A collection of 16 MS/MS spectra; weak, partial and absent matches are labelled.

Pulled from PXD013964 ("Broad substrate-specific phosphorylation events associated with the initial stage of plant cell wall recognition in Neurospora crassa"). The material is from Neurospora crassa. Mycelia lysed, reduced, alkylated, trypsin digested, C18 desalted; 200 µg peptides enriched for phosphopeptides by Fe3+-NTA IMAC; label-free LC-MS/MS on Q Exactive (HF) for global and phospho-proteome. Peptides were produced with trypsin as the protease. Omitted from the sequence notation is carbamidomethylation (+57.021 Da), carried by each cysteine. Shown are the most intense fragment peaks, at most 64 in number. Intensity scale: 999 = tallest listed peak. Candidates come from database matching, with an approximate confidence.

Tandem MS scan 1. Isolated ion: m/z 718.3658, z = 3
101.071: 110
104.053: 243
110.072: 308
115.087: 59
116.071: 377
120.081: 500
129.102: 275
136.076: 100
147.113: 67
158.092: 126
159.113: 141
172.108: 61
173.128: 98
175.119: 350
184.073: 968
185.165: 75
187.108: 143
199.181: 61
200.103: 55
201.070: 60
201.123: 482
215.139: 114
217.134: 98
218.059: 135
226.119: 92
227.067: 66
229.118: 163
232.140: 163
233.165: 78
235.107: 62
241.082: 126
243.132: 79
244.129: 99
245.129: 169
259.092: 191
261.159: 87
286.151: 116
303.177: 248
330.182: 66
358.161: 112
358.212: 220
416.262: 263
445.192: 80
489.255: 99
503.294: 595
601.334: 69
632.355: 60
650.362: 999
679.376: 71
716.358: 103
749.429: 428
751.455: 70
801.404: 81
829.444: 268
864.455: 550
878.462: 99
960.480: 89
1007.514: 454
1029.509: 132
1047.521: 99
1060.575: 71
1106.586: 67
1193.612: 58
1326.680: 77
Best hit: DLDKPFLMSVE(+14.02)DVFSIAGR (85%)
Organism: Neurospora crassa
Ion assignments:
650.362: y6
503.294: y5
864.455: y8
120.081: imm. F
201.123: a2
1007.514: y9
749.429: y7
175.119: y1
829.444: b7
416.262: y4
303.177: y3
104.053: imm. M
358.212: PFL internal
259.092: E(+14.02)D internal
245.129: PF internal
232.140: y2
229.118: b2
187.108: SV internal
159.113: SV-CO internal
1029.509: b9-H2O
241.082: E(+14.02)D-H2O internal
158.092: y1-NH3
286.151: y3-NH3
215.139: VE(+14.02)-CO internal
358.161: VE(+14.02)D internal
716.358: b6
244.129: DK internal
489.255: PFLM internal
1047.521: b9
217.134: PF-CO internal
960.480: b8
261.159: FL internal
445.192: SVE(+14.02)D internal
243.132: VE(+14.02) internal
233.165: FL-CO internal
1106.586: y10
235.107: FS internal
632.355: y6-H2O
1193.612: y11

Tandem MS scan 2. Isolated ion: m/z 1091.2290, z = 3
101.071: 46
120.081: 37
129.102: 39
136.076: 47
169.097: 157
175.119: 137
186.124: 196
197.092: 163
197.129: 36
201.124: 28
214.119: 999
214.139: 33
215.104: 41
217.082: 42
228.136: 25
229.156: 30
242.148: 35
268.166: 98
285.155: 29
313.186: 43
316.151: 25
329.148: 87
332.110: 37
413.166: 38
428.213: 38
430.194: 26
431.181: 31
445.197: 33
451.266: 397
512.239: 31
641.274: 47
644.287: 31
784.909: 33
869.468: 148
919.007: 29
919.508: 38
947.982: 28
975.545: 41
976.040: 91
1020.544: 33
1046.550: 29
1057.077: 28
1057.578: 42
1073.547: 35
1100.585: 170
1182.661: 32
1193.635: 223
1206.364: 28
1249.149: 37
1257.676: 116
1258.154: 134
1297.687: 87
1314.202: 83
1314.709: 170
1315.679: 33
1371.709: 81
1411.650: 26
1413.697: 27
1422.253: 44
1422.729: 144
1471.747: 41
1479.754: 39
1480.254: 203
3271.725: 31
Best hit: VNVDTDLQWSYLVGIRDYILNNIDYLR selected as M+1 (95%)
Organism: Neurospora crassa
Ion assignments:
214.119: b2
451.266: y3
1193.635: y19++
1480.254: y24++ M+1
186.124: a2
1100.585: y18++
1314.709: y21++ M+1
197.092: b2-NH3
869.468: y14++
175.119: y1
1257.676: y20++
976.040: y16++ M+1
329.148: NVD internal
1314.202: y21++
1371.709: y22++
136.076: imm. Y
101.071: imm. Q
1422.253: y23++
313.186: b3
1057.578: y17++ M+1
217.082: DT internal
215.104: VD internal
975.545: y16++
1479.754: y24++
428.213: b4
919.508: y15++ M+1
1249.149: y20-NH3++
332.110: DTD internal
242.148: LQ internal
1020.544: y8
512.239: b5-NH3
644.287: b6
919.007: y15++
1057.077: y17++
430.194: NVDT internal
228.136: LN internal
316.151: VDT internal

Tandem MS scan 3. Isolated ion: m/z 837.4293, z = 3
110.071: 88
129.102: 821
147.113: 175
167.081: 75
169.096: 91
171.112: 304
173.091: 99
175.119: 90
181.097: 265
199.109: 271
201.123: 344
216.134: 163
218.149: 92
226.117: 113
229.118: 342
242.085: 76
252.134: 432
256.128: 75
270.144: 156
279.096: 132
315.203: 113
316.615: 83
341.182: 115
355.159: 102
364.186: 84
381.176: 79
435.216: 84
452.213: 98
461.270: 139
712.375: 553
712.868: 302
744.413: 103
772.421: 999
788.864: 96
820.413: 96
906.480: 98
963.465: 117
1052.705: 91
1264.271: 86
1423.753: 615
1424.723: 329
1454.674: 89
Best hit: VEPTAAETASKPPVETQ(+0.98)PVDAATAK selected as M+1 (60%) or VEPTAAETASKPPVETQPVDAATAK selected as M+2 (30%)
The 1 Da shift has two readings: isotope or deamidation.
Organism: Neurospora crassa
Ion assignments (best match):
772.421: y8
129.102: y1-H2O
252.134: PTA-H2O internal
201.123: a2
229.118: b2
1424.723: y14
712.868: y14++
147.113: y1
270.144: PTA internal
461.270: y5
341.182: PTAA internal
906.480: y18++
218.149: y2

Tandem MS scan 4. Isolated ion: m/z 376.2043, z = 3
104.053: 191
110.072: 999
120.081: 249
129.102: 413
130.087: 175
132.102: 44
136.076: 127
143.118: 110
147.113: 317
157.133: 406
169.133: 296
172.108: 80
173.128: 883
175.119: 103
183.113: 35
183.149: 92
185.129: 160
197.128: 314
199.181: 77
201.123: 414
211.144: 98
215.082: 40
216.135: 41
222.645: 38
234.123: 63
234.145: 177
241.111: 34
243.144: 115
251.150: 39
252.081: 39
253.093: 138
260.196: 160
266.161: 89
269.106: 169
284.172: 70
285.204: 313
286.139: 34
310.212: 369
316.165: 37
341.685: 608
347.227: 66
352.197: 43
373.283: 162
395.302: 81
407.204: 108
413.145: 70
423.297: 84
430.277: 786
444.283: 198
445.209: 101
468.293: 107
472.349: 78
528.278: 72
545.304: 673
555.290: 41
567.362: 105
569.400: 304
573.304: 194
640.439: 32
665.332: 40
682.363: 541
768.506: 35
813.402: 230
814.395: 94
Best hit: ISLMHDGLAR(+14.02) (85%)
Organism: Neurospora crassa
Ion assignments:
110.072: imm. H
173.128: a2
430.277: y4
545.304: y5
341.685: y6++
682.363: y6
201.123: b2
157.133: LA-CO internal
813.402: y7
104.053: imm. M
269.106: MH internal
185.129: LA internal
253.093: HD internal
243.144: y2-NH3
407.204: y7++
172.108: y1-NH3
528.278: y5-NH3
665.332: y6-NH3
183.113: b2-H2O
241.111: MH-CO internal
286.139: DGL internal

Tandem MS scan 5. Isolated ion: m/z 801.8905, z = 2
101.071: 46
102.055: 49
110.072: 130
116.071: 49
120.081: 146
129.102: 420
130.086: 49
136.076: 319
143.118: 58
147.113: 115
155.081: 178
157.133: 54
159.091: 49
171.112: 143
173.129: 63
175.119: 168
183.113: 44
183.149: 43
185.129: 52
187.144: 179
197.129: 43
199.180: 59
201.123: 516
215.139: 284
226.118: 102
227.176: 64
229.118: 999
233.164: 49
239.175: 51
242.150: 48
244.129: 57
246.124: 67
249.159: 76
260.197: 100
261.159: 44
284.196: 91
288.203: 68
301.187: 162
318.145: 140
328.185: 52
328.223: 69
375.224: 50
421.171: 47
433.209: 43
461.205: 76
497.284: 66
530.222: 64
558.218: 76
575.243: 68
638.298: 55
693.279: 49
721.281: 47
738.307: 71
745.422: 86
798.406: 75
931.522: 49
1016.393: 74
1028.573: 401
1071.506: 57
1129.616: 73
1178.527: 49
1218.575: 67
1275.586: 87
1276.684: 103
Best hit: VEVPGYE(+14.02)NYYDKL (35%)
Ion assignments:
229.118: b2
201.123: a2
136.076: imm. Y
318.145: PGY internal
260.197: y2
1275.586: y10
461.205: PGYE(+14.02) internal
738.307: PGYE(+14.02)NY internal
575.243: PGYE(+14.02)N internal
638.298: y10++
328.185: b3
375.224: y3
1178.527: y9
102.055: imm. E
421.171: YE(+14.02)N internal

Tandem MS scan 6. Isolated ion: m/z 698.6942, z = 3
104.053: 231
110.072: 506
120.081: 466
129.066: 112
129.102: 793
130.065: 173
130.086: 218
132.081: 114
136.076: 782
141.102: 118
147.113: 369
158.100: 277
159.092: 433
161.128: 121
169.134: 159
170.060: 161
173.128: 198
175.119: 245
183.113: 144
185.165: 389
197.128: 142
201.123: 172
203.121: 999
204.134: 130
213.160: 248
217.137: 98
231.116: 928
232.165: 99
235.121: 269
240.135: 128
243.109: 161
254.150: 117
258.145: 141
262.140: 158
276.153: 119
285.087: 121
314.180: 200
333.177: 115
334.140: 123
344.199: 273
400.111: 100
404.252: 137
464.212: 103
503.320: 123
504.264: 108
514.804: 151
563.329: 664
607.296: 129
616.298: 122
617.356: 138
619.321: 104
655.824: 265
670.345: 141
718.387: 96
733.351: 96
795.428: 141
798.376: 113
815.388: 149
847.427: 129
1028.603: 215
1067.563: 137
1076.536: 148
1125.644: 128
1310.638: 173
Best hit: MVLVGAGGVPHE(+14.02)QLVEMADK (20%) or MVLVGAGGVPHEQLVE(+14.02)MADK (20%)
The doubt is over which residue is modified.
Ion assignments (best match):
203.121: a2
231.116: b2
129.102: y1-H2O
110.072: imm. H
147.113: y1
344.199: b3
655.824: y11++
104.053: imm. M
130.086: y1-NH3
1310.638: y11
243.109: GAGG internal
262.140: y2
1076.536: y9
607.296: y10++
254.150: GVP internal
333.177: y3
619.321: PHE(+14.02)QL internal
464.212: y4
718.387: PHE(+14.02)QLV internal

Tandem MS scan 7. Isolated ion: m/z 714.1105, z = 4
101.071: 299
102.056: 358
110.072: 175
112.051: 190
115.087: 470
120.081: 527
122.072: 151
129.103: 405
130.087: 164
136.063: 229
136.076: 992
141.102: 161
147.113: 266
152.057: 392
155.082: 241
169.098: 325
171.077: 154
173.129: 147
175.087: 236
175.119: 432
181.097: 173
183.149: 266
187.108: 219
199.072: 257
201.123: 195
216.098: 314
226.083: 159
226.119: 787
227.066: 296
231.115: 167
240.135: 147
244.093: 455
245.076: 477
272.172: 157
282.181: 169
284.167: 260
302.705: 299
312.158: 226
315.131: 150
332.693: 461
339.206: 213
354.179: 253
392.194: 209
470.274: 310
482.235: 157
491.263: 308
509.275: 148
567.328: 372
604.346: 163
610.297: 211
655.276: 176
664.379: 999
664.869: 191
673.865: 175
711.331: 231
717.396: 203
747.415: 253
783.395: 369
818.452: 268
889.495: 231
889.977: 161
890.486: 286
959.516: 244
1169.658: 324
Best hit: S(+79.97)TPAAVIEPQPQQQQPIELAEDVKR selected as M+1 (45%) or ST(+79.97)PAAVIEPQPQQQQPIELAEDVKR selected as M+1 (45%)
The doubt is over which residue is modified.
Organism: Neurospora crassa
Ion assignments (best match):
175.119: y1
102.056: imm. E
1169.658: y10
101.071: imm. Q
890.486: y15++ M+1
959.516: y8
717.396: y6
889.977: y15++
171.077: b2-H3PO4
509.275: b6-H3PO4

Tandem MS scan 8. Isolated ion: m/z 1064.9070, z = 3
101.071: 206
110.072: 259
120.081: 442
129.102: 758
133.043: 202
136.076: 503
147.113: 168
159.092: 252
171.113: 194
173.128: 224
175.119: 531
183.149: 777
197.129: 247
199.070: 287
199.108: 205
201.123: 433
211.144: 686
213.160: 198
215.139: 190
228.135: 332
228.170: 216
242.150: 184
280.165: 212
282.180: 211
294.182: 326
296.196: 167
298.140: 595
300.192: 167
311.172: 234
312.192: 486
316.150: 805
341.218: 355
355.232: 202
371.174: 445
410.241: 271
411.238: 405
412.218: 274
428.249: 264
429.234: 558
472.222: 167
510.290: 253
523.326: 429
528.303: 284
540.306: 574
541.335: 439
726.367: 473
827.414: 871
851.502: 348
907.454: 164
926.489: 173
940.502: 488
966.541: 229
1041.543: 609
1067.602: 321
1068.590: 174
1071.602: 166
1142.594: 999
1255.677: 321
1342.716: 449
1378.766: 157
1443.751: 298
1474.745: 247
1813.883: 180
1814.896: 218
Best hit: ESVLVKPVNTPITPLCTSLTTLTWEHVR selected as M+1 (60%) or ESVLVKPVN(+0.98)TPITPLCTSLTTLTWEHVR (25%)
The 1 Da shift has two readings: isotope or deamidation.
Organism: Neurospora crassa
Ion assignments (best match):
1142.594: y9
827.414: y6
316.150: b3
1041.543: y8
298.140: b3-H2O
429.234: b4
175.119: y1
940.502: y7
312.192: TPI internal
726.367: y5
1342.716: y11
371.174: PLC internal
294.182: TPI-H2O internal
1067.602: b10
1255.677: y10
1443.751: y12
199.070: b2-H2O
528.303: b5
412.218: PVNT internal
110.072: imm. H
510.290: b5-H2O
159.092: imm. W
311.172: PVN internal
282.180: SVL-H2O internal
133.043: imm. C(cam)
300.192: SVL internal
472.222: TPLC internal

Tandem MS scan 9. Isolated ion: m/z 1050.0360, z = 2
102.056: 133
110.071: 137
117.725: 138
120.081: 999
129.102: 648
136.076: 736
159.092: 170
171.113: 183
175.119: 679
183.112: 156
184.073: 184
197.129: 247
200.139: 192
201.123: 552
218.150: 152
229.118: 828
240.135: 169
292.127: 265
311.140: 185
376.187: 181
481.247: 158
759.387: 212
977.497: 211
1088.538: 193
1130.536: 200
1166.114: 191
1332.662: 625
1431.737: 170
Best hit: EVFYQVVQQAFNELLDR selected as M+1 (85%)
Organism: Neurospora crassa
Ion assignments:
120.081: imm. F
229.118: b2
136.076: imm. Y
175.119: y1
201.123: a2
292.127: YQ internal
759.387: y6
977.497: y8
1088.538: y9-NH3
311.140: FY internal
376.187: b3
1431.737: y12
102.056: a1

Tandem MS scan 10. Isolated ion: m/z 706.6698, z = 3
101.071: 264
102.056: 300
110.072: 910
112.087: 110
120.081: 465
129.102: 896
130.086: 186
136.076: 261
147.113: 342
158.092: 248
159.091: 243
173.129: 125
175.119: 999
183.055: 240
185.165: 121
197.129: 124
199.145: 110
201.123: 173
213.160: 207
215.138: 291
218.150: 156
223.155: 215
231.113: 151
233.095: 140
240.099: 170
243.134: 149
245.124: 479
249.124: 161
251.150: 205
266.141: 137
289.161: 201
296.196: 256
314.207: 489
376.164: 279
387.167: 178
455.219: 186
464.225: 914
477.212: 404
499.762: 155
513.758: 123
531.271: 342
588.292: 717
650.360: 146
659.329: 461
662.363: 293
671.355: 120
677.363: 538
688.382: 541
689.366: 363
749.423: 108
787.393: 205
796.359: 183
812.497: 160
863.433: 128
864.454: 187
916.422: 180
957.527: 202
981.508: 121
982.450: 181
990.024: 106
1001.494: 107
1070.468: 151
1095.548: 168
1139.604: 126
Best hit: LEWYHNASSIEQAGPCVR selected as M+1 (90%)
Organism: Neurospora crassa
Ion assignments:
175.119: y1
110.072: imm. H
588.292: y5
659.329: y6
531.271: y4
102.056: imm. E
215.138: a2
101.071: imm. Q
136.076: imm. Y
158.092: y1-NH3
159.091: imm. W
787.393: y7
916.422: y8
1070.468: b9-H2O
243.134: b2
266.141: y4++
112.087: imm. R-NH3

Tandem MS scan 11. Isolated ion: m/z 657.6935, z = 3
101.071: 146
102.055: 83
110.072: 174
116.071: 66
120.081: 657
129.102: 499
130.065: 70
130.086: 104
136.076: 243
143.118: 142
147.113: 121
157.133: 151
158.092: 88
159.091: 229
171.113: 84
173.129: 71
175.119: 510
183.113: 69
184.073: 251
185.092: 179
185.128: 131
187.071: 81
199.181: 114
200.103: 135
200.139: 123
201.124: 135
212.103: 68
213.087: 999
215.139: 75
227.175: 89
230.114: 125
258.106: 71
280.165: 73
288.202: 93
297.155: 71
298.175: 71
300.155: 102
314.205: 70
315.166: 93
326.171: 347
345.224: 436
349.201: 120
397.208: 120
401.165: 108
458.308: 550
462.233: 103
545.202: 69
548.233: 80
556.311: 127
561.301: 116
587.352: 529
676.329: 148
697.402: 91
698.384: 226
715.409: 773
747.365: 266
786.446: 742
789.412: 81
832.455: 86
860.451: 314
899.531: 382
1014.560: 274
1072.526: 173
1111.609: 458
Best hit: AKFDVDALPDLAQELGIR (98%)
Organism: Neurospora crassa
Ion assignments:
213.087: PD internal
715.409: y6
786.446: y7
120.081: imm. F
458.308: y4
587.352: y5
175.119: y1
1111.609: y10
345.224: y3
899.531: y8
326.171: LPD internal
860.451: b8
1014.560: y9
747.365: b7
698.384: y6-NH3
185.092: PD-CO internal
1072.526: b10
157.133: AL-CO internal
676.329: b6
101.071: imm. Q
143.118: LG-CO internal
200.103: AQ internal
185.128: AL internal
556.311: y10++
230.114: QE-CO internal
200.139: b2
349.201: y6-H2O++
397.208: DALP internal
561.301: b5
401.165: DVDA internal
462.233: b4
300.155: DAL internal
288.202: y2
697.402: y6-H2O
158.092: y1-NH3
832.455: a8
171.113: LG internal
102.055: imm. E
187.071: DA internal
258.106: QE internal
183.113: b2-NH3

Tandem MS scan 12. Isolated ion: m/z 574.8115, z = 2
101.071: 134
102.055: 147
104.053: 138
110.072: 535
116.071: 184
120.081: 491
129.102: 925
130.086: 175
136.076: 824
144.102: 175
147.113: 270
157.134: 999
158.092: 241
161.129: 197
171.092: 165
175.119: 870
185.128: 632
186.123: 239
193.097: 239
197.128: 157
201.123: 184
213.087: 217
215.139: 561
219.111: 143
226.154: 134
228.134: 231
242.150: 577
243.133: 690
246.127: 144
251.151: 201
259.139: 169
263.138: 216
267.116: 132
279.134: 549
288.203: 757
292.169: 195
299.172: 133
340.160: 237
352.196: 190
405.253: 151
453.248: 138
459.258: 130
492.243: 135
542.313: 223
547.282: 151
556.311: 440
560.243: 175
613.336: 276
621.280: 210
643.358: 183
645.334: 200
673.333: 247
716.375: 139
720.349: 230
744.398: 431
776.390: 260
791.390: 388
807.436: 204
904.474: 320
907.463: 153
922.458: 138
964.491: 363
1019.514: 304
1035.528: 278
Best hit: KPDFIGSDIR selected as M+1 (99%)
Organism: Neurospora crassa
Ion assignments:
175.119: y1
288.203: y2
120.081: imm. F
1019.514: y9
158.092: y1-NH3
807.436: y7
292.169: b5-H2O++
547.282: y5
922.458: y8
226.154: b2

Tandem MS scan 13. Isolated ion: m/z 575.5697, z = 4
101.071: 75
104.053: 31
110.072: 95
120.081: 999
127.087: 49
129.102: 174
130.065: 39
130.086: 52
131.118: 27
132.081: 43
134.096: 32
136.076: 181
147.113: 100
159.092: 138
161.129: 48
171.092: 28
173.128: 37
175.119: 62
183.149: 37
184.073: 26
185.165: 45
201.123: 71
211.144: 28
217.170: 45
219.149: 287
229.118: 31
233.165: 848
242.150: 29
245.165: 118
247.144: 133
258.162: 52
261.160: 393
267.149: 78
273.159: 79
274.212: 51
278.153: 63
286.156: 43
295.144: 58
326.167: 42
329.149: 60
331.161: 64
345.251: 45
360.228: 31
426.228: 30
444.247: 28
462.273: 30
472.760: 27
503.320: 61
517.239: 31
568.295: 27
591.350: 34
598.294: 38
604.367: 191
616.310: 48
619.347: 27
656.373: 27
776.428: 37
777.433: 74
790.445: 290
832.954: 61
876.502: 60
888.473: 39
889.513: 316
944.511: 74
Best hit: VFFIQPTGHSLKPLDIEVMK (90%)
Organism: Neurospora crassa
Ion assignments:
120.081: imm. F
219.149: a2
129.102: y1-H2O
247.144: b2
147.113: y1
110.072: imm. H
101.071: imm. Q
944.511: y8
278.153: y2
832.954: y15++
130.086: y1-NH3
888.473: y16-NH3++
104.053: imm. M
619.347: y5
472.760: y8++
568.295: PLDIE internal

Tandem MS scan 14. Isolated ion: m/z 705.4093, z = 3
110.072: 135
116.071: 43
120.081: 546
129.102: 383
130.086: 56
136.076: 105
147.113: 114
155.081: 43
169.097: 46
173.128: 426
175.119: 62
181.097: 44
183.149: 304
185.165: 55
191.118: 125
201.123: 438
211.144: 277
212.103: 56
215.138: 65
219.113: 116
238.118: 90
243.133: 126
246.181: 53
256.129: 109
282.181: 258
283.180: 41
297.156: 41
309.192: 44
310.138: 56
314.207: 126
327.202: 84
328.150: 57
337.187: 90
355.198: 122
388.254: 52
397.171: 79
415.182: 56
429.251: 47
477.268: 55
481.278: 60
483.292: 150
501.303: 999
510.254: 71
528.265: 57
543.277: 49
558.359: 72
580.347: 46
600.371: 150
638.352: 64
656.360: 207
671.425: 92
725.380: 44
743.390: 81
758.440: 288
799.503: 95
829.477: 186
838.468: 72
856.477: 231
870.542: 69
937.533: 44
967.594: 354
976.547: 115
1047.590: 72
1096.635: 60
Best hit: TVKPTESIPLAFASAVPGTVK selected as M+1 (99%)
Organism: Neurospora crassa
Ion assignments:
501.303: y5
120.081: imm. F
201.123: b2
173.128: a2
129.102: y1-H2O
183.149: IP-CO internal
758.440: y8
211.144: IP internal
282.181: PLA internal
856.477: b8
656.360: b6
829.477: y9
600.371: y6
483.292: y5-H2O
191.118: AF-CO internal
355.198: SAVP internal
219.113: AF internal
976.547: y10
147.113: y1
256.129: PGT internal
238.118: PGT-H2O internal
327.202: y7-H2O++
743.390: b7
1047.590: y11
838.468: b8-H2O
638.352: b6-H2O
328.150: PTE internal
528.265: PTESI internal
130.086: y1-NH3
310.138: PTE-H2O internal
415.182: PTES internal
477.268: b9++
246.181: y2
429.251: PLAF internal
725.380: b7-H2O
155.081: PG internal

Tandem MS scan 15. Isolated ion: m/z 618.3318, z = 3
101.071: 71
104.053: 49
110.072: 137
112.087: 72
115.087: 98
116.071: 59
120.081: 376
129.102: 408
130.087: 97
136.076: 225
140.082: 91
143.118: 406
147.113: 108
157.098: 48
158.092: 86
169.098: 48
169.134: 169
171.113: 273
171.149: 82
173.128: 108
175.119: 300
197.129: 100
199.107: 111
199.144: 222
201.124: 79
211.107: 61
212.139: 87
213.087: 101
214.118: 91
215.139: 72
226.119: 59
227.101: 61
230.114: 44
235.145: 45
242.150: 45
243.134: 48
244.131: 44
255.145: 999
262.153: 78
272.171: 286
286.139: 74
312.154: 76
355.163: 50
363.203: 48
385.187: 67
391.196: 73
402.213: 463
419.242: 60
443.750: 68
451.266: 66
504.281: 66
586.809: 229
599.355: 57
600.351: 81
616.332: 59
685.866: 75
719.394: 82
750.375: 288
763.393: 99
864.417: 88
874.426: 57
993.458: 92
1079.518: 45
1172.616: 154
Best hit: AVDPVPTPEQVSELKDK selected as M+1 (80%)
Ion assignments:
129.102: y1-H2O
143.118: a2
171.113: b2
586.809: y10++
1172.616: y10
147.113: y1
130.087: y1-NH3
719.394: y6
685.866: y12++
286.139: b3
101.071: imm. Q
244.131: y2-H2O

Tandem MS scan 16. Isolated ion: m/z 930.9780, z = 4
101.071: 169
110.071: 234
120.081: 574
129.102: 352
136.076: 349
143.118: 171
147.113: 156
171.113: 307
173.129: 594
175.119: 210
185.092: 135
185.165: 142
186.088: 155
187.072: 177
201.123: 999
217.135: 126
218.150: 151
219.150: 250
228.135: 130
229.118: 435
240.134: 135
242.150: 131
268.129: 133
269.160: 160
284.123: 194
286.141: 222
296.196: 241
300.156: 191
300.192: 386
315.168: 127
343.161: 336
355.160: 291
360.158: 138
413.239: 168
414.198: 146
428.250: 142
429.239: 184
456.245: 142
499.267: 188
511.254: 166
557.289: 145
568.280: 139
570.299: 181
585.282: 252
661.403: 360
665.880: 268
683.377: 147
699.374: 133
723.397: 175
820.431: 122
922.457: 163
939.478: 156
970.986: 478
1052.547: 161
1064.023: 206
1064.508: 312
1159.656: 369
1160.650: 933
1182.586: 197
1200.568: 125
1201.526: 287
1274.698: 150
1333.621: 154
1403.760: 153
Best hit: SLVEPGEAVGIVAGQSVGEPSTQMTLNTFHLAGHSAK selected as M+1 (85%)
Organism: Neurospora crassa
Ion assignments:
201.123: b2
173.129: a2
120.081: imm. F
970.986: y18++
300.192: b3
129.102: y1-H2O
355.160: PGEA internal
110.071: imm. H
286.141: VGE internal
1064.023: y20++
1182.586: y11
284.123: EPG internal
300.156: EAV internal
499.267: y5
429.239: b4
570.299: y6
101.071: imm. Q
511.254: PGEAVG internal
922.457: y17++
1052.547: b11
147.113: y1
939.478: b10
218.150: y2
683.377: y7
414.198: PSTQ internal
268.129: VGE-H2O internal
242.150: LAG internal
228.135: AVG internal
315.168: QSV internal
820.431: y8